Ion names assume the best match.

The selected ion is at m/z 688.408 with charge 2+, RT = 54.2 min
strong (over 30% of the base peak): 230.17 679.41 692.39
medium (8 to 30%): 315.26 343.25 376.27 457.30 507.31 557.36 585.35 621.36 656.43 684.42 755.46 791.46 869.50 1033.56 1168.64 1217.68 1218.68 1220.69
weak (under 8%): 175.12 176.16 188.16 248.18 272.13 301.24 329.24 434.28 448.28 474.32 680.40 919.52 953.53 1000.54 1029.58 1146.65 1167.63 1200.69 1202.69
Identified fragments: 230.17 cleaved tag; 315.26 a1; 343.25 b1; 376.27 y1; 457.30 b2; 507.31 y2; 557.36 a3; 585.35 b3; 621.36 y3; 656.43 a4; 684.42 b4; 692.39 y4; 755.46 b5; 791.46 y5; 869.50 b6; 919.52 y6; 1000.54 b7; 1033.56 y7
Best hit: (+229.16)-LNQVANMK(+229.16) (high)
Mods: a TMT 6/10/11-plex tag on the N-terminus and a TMT 6/10/11-plex tag on K8; Formula: C54[13C]8H108N14[15N]2O16S; Theoretical neutral mass: 1374.8059 Da; Explained intensity: 62%; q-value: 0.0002; Protein: Protein MBD-R2 (MBD-R2, Q9VGA4); Position in protein: 1152-1159; Protein's organism: Drosophila melanogaster; Neutral mass: 1374.801 Da; Residues whose order the peaks leave open: none

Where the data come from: The sample originates from Drosophila melanogaster. The sample: run type: fraction series; strain: w1118; material: thorax (skeletal muscle), male; mixed conditions: age 1 week and 8 weeks; fraction: 5. The digesting enzyme was trypsin. Spectra were acquired by HCD fragmentation; the instrument was Orbitrap Fusion.